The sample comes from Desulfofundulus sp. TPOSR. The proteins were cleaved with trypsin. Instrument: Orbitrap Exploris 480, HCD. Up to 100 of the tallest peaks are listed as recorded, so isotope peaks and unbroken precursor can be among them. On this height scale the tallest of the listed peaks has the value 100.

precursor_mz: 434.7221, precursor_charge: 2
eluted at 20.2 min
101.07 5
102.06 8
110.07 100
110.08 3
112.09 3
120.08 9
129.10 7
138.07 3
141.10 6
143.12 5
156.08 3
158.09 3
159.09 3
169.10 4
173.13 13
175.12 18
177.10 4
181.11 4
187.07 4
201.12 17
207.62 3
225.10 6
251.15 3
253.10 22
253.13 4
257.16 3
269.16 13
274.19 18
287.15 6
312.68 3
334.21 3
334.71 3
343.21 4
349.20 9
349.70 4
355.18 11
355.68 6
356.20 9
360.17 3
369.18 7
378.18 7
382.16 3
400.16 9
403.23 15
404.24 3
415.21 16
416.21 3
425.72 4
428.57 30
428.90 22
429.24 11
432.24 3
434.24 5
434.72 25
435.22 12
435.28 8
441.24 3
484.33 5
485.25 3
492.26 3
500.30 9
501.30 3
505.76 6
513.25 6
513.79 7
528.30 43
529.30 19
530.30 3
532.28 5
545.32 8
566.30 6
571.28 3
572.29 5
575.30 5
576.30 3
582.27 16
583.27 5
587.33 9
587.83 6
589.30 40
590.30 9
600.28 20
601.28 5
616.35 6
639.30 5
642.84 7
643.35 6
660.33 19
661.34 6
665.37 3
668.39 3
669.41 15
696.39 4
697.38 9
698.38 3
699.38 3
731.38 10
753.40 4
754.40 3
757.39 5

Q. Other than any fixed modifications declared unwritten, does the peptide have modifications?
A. Modifications to report: none.

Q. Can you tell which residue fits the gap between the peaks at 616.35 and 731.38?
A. A difference of 115.03 is observed; it matches aspartate (D), residue mass 115.03.

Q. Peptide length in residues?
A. Length: 7 residues.

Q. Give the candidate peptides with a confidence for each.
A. HDFISHL, 95%

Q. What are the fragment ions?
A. 110.07 -> immonium H | 120.08 -> immonium F | 225.10 -> a2 | 251.15 -> y2-H2O | 253.10 -> b2 | 269.16 -> y2 | 356.20 -> y3 | 360.17 -> b6-H2O++ | 369.18 -> b6++ | 382.16 -> b3-H2O | 400.16 -> b3 | 425.72 -> prec-H2O++ | 434.72 -> prec++ | 435.22 -> prec++ isotope | 485.25 -> a4 | 513.25 -> b4 | 572.29 -> a5 | 582.27 -> b5-H2O | 583.27 -> b5-H2O isotope | 600.28 -> b5 | 601.28 -> b5 isotope | 616.35 -> y5 | 731.38 -> y6